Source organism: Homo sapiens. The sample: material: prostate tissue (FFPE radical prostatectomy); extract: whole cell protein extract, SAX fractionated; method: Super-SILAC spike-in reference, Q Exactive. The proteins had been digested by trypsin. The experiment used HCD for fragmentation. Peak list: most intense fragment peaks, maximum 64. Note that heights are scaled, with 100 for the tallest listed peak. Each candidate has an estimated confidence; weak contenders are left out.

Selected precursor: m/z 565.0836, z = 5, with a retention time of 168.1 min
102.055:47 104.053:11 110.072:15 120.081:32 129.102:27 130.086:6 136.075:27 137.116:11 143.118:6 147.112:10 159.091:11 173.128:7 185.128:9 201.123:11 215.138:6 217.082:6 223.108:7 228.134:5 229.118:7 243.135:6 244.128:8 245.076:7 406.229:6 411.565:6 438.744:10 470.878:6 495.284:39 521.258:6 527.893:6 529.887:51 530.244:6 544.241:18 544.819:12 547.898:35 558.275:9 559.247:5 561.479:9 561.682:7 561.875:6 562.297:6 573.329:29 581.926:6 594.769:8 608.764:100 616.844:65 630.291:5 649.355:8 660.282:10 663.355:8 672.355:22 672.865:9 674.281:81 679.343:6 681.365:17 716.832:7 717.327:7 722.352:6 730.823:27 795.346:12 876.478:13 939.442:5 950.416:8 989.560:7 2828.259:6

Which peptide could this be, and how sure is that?
TREGN[Deamidated]DLYHEMIESGVINLKDATSK, probability 0.99

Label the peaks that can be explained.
{"102.055": "imm(E)", "104.053": "imm(M)", "110.072": "imm(H)", "129.102": "y1-H2O", "130.086": "y1-NH3", "136.075": "imm(Y)", "147.112": "y1", "201.123": "internal DL-CO", "215.138": "internal IE-CO", "217.082": "internal ES", "228.134": "internal IN", "229.118": "internal DL", "243.135": "internal IE", "244.128": "internal KD", "406.229": "y4", "411.565": "y12 3+", "438.744": "y8 2+", "495.284": "y9 2+", "521.258": "y5", "544.241": "b9 2+", "544.819": "y10 2+", "559.247": "b5", "561.479": "p-H2O 5+", "561.682": "p-H2O 5+ isotope", "573.329": "y11 2+", "608.764": "b10 2+", "616.844": "y12 2+", "649.355": "y6", "672.355": "y13-H2O 2+", "681.365": "y13 2+", "730.823": "b12 2+", "795.346": "b13 2+", "876.478": "y8", "950.416": "b8", "989.560": "y9"}

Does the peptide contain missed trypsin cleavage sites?
missed=2; after R2 and K20.